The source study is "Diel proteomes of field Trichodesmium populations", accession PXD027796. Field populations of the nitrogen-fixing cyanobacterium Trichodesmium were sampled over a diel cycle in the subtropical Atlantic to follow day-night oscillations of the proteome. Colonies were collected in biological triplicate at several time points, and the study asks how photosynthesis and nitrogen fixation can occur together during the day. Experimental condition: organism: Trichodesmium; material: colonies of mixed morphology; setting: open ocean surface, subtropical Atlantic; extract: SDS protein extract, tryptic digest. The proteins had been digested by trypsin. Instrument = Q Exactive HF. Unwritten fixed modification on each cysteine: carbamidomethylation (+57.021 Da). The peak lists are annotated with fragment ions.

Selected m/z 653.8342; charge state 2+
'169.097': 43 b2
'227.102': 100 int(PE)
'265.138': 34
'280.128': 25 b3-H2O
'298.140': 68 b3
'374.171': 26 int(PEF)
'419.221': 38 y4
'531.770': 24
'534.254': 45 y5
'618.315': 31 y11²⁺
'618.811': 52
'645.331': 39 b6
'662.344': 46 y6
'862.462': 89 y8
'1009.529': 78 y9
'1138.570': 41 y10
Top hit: APEFTVKDTNGK (99%)
Calculated mass: 1305.6565 Da
Matched intensity: 86%
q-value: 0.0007
Measured neutral mass: 1305.654 Da
Stretches of unproven order: T5-V6, T9-K12